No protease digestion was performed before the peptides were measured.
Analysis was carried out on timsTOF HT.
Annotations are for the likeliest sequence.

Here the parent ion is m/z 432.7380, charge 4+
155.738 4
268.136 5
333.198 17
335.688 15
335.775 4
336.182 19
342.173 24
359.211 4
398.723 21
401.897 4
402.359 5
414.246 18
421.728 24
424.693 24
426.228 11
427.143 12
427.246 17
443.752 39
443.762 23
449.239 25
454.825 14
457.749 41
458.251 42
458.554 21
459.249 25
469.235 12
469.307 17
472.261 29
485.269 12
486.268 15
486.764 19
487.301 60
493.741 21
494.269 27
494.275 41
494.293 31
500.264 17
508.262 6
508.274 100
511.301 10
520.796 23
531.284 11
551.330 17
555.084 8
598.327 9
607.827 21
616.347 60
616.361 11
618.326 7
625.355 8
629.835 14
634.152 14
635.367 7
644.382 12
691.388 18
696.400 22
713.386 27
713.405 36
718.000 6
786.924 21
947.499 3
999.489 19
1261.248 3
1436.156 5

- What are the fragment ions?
  359.211 y3
487.301 y4
616.347 y5
713.386 y6
607.827 y10++
335.688 b5++
457.749 b7++
508.274 b8++
342.173 y3-NH3
598.327 y5-H2O
398.723 y7-H2O++
268.136 b2-H2O
449.239 b7-NH3++
414.246 internal EKR
511.301 internal PEKR
458.251 b7++ 13C

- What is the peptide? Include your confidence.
  REVERLMTPEKRPS
Probability: 0.99